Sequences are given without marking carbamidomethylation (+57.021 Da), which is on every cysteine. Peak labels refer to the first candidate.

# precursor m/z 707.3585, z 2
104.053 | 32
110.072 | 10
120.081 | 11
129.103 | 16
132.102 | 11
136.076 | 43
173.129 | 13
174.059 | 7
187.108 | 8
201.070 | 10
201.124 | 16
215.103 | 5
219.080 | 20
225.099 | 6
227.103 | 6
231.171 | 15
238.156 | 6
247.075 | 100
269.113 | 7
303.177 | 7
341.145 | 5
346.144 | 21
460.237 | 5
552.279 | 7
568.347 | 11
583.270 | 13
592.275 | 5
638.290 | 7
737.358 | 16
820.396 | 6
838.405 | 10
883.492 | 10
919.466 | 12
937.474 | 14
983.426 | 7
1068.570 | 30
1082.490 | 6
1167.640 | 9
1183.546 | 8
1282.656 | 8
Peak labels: [(104.05, "imm M"), (110.07, "imm H"), (132.10, "y1"), (173.13, "int(SI-CO)"), (187.11, "int(DV-CO)"), (201.12, "int(SI)"), (215.10, "int(DV)"), (219.08, "a2"), (231.17, "y2"), (247.08, "b2"), (346.14, "b3"), (568.35, "y5"), (583.27, "b11-H2O²⁺"), (592.28, "b11²⁺"), (883.49, "y8"), (983.43, "b9"), (1068.57, "y10"), (1082.49, "b10"), (1167.64, "y11"), (1183.55, "b11"), (1282.66, "y12")]
Peptide call: MDVGQDSIHVTVL 99%
PTMs: none | Molecular formula: C60H100N16O21S | Share of listed intensity explained: 64% | Bond coverage: 9 of 12 | Protein's organism: Homo sapiens | Observed mass: 1412.702 Da | Order not fixed by the main ion series: G4-Q5, D6-I8

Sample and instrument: Species: Homo sapiens. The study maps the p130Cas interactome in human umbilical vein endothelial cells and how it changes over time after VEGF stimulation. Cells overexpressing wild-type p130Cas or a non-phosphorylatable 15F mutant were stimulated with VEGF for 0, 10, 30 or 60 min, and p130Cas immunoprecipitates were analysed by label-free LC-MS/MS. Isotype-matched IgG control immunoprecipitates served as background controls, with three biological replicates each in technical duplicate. Acquired with HCD fragmentation.